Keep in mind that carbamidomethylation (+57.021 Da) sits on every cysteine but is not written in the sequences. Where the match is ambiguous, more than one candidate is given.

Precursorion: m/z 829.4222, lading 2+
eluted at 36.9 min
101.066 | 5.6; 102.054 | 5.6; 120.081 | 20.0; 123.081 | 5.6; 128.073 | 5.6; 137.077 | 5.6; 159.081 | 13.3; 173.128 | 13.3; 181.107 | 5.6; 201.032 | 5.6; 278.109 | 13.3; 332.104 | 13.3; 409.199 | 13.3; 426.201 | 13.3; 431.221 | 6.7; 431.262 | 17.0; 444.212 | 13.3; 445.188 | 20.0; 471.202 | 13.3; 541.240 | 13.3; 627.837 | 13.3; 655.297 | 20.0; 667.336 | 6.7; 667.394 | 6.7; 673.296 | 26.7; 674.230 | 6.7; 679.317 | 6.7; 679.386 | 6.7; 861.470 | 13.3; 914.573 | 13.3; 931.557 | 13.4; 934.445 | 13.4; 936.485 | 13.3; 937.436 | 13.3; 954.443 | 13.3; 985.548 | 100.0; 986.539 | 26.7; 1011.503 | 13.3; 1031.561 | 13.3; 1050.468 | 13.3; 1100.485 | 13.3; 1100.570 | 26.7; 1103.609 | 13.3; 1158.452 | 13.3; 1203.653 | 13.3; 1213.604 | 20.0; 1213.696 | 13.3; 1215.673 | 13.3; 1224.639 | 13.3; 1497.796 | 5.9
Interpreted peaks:
985.548: y(8)
1100.570: y(9)
1497.796: y(13)
332.104: b(3)
445.188: b(4)
673.296: b(6)
541.240: b(5)-NH3
655.297: b(6)-H2O
102.054: immonium E
120.081: immonium F
Peptide call: CGNLLDPFELINPR
Confidence: 90%
Chemical formula: C73H116N20O22S | Calculated mass: 1656.8294 Da | Explained intensity: 35% | Neutral mass: 1656.830 Da | Stretches of unproven order: G2-N3, P7-R14

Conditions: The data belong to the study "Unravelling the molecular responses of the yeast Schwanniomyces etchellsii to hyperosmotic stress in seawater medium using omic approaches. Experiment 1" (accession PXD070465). Sample details: organism: Schwanniomyces etchellsii; strain: CECT 11406; material: yeast cells. The protein sample was treated with trypsin for digestion. These spectra were measured on TripleTOF 6600+.